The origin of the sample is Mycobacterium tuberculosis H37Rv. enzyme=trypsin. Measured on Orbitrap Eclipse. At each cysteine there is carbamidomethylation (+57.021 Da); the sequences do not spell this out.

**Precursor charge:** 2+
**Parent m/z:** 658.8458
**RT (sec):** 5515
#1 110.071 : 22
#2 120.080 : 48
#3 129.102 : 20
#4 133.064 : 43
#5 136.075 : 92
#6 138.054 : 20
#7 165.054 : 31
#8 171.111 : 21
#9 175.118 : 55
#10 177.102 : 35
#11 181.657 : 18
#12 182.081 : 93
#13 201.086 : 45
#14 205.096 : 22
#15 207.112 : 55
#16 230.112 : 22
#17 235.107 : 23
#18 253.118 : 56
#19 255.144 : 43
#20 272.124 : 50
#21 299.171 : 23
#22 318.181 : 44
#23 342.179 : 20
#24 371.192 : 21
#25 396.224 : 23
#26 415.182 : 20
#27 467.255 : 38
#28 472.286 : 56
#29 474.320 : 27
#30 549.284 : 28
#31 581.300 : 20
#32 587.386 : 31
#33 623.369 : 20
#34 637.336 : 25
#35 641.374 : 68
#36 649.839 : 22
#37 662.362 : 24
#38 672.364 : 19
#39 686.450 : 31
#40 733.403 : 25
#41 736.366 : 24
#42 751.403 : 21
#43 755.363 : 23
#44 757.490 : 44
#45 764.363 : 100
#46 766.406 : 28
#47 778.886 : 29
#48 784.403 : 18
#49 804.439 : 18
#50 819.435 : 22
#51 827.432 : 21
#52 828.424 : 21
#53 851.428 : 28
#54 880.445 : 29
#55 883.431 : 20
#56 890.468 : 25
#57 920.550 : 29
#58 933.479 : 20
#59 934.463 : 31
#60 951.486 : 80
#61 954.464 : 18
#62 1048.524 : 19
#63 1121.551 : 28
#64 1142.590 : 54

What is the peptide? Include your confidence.
  AEAVNPALNALAY (prob. 99%)

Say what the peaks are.
182.08 (y1); 253.12 (y2); 201.09 (b2); 272.12 (b3); 371.19 (b4); 766.41 (b8); 880.45 (b9); 951.49 (b10); 235.11 (y2-H2O); 933.48 (b10-H2O); 934.46 (b10-NH3); 649.84 (parent-H2O(2+)); 299.17 (internal ALN); 396.22 (internal NPAL); 136.08 (imm Y)

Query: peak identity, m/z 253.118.
That peak, m/z 253.118, is y2: the last 2 residues (AY), charge 1+.

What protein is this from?
Putative amidase AmiC (amiC, P9WQ95), residues 42 to 54.

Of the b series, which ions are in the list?
b2, b3, b4, b8, b9 and b10.

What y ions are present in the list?
y1 and y2.